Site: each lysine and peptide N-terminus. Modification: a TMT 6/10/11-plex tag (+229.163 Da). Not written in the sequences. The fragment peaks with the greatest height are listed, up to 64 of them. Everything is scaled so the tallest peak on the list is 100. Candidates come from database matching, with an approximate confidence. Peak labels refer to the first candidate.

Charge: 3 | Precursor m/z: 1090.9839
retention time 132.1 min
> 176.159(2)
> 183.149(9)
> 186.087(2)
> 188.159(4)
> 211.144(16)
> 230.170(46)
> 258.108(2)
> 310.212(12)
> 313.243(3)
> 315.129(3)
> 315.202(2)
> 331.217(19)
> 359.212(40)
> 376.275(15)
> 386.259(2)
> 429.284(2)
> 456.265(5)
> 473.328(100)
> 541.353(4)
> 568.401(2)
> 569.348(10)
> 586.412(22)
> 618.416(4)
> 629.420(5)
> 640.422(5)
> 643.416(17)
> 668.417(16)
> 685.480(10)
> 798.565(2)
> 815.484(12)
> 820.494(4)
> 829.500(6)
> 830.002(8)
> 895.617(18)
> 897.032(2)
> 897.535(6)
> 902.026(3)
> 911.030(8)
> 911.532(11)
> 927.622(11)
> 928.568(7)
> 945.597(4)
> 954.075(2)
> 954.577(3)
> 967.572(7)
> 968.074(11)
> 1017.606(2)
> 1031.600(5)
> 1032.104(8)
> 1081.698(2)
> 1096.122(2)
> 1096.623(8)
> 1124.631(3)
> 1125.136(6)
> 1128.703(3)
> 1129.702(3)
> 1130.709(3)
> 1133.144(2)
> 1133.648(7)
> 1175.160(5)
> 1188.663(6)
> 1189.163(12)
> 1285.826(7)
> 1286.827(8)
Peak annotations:
y1 +K: 376.275
y2 +P: 473.328
y3 +L: 586.412
y4 +V: 685.480
y5 +I: 798.565
y6 +P: 895.617
b1 +E: 359.212
b2 +P: 456.265
b3 +L: 569.348
b4 +V: 668.417
b5 +F: 815.484
b6 +L: 928.568
b7 +K: 1285.826
b7^2: 643.416
b11^2: 829.500
b12^2 +Y: 911.030
b13^2 +L: 967.572
b14^2 +Q: 1031.600
b15^2 +E: 1096.122
b16^2 +G: 1124.631
b17^2 +Q: 1188.663
y3-18: 568.401
b11-18^2: 820.494
b12-18^2: 902.026
a1: 331.217
a3: 541.353
a4: 640.422
PL-28 internal: 183.149
GQ internal: 186.087
PL internal: 211.144
QE internal: 258.108
PLV internal: 310.212
QEG internal: 315.129
FLK internal: 618.416
PLVFLK internal: 927.622
intact tag: 230.170
b11^2 isotope: 830.002
b12^2 isotope: 911.532
b13^2 isotope: 968.074
b14^2 isotope: 1032.104
b16^2 isotope: 1125.136
b17^2 isotope: 1189.163
b7 isotope: 1286.827
Peptide: EPLVFLKPTSSYLQEGQPIVLPK (confidence 99%)
Modified residues: only the fixed ones | Molecular formula: C146[13C]12H255N30[15N]3O40 | Error: +1.6 ppm | Share of listed intensity explained: 88% | Bond coverage: 19 of 22 | Measured neutral mass: 3269.930 Da | Order not shown by the fragments: P8-S11

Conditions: This one is from Drosophila melanogaster. Sample details: run type: fraction series; strain: w1118; material: thorax (skeletal muscle), male; mixed conditions: age 1 week and 8 weeks; fraction: 9. The proteins were cleaved with trypsin. Measured on Orbitrap Fusion (HCD).